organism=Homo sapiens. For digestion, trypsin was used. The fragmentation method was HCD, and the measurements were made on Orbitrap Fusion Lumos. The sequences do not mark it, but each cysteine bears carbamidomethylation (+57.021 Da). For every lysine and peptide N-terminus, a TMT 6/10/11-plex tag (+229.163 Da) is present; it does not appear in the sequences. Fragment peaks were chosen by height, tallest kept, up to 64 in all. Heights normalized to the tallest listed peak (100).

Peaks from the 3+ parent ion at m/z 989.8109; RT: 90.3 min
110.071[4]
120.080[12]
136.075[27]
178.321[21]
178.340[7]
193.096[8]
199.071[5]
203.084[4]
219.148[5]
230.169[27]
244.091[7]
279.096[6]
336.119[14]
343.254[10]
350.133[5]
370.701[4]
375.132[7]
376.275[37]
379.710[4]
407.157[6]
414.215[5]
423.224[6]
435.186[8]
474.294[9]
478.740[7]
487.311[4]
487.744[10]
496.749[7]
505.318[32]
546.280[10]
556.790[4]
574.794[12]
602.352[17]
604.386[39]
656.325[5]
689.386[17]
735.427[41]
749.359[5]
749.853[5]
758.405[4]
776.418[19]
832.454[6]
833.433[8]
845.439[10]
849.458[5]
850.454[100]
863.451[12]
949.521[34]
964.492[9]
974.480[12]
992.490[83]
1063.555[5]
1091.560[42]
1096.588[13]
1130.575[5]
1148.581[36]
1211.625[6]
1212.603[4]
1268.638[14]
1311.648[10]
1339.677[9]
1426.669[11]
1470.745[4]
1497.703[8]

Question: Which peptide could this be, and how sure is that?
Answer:
* IMQSSSEVGYDAMAGDFVN[Deamidated]MVEK, probability 0.99

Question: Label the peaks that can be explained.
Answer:
- 376.275: y1
- 505.318: y2
- 604.386: y3
- 735.427: y4
- 850.454: y5
- 949.521: y6
- 1096.588: y7
- 1211.625: y8
- 1268.638: y9
- 1339.677: y10
- 343.254: b1
- 474.294: b2
- 602.352: b3
- 689.386: b4
- 776.418: b5
- 863.451: b6
- 992.490: b7
- 1091.560: b8
- 1148.581: b9
- 1311.648: b10
- 1426.669: b11
- 1497.703: b12
- 487.311: y2-H2O
- 833.433: y5-NH3
- 758.405: b5-H2O
- 845.439: b6-H2O
- 974.480: b7-H2O
- 1130.575: b9-H2O
- 964.492: a7
- 203.084: internal AM
- 244.091: internal AGD
- 279.096: internal YD
- 336.119: internal GYD
- 350.133: internal YDA
- 375.132: internal MAGD
- 407.157: internal GYDA
- 435.186: internal VGYD
- 120.080: immonium F
- 136.075: immonium Y
- 230.169: whole tag

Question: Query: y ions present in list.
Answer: y1, y2, y3, y4, y5, y6, y7, y8, y9 and y10.

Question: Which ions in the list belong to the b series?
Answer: b1, b2, b3, b4, b5, b6, b7, b8, b9, b10, b11 and b12.

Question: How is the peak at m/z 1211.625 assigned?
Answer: The ion y8 accounts for m/z 1211.625: the last 8 residues (DFVNMVEK), charge 1+.

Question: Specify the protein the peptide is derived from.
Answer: 60 kDa heat shock protein, mitochondrial (HSPD1, P10809), residues 494 to 516.